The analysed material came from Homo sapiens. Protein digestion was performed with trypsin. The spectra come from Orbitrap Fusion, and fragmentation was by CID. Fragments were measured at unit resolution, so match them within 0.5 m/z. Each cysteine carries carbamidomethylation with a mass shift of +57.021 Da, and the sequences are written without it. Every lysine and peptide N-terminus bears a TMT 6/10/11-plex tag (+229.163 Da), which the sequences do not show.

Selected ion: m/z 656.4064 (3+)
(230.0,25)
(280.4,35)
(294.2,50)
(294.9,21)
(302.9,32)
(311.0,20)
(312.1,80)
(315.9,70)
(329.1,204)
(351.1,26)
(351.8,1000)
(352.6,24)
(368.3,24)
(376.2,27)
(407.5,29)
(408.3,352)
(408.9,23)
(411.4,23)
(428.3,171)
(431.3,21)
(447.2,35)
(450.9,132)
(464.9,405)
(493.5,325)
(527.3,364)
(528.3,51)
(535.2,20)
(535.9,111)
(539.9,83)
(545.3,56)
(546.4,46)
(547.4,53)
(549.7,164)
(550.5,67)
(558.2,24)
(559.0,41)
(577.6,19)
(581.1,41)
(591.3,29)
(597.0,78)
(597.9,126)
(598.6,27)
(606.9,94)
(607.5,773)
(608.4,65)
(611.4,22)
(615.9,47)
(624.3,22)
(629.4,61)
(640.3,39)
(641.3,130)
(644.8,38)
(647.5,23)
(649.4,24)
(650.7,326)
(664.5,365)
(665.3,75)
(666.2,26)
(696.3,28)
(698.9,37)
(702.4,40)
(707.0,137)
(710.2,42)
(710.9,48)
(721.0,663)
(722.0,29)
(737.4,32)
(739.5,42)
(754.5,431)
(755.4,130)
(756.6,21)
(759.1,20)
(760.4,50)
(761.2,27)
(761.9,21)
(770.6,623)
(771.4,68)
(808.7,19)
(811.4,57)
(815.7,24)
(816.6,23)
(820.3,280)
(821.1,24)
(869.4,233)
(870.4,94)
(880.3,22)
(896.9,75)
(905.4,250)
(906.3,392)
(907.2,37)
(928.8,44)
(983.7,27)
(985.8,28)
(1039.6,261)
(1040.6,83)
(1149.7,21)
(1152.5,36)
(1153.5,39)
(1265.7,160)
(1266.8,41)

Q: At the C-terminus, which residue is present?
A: Arginine (R)

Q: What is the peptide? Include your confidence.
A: KDLIGIDNLVVPGR [secure, 99%]

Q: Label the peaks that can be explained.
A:
y3-NH3: 312.1
y3: 329.1
b2^2: 351.8
b3^2: 408.3
y4: 428.3
b4^2: 464.9
b5^2: 493.5
y5: 527.3
y5+i: 528.3
b6^2: 549.7
b7^2: 607.5
y6: 640.3
prec-H2O^3: 650.7
b8^2: 664.5
b2: 702.4
b9^2: 721.0
y7: 754.5
y7+i: 755.4
b10^2: 770.6
b11^2: 820.3
y8: 869.4
y8+i: 870.4
b4: 928.8
b5: 985.8
y10: 1039.6
y10+i: 1040.6
y12: 1265.7
y12+i: 1266.8

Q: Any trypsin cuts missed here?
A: Yes: after K1 (1 in all).

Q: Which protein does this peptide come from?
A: FERM, ARHGEF and pleckstrin domain-containing protein 1 (FARP1, Q9Y4F1), residues 745 to 758.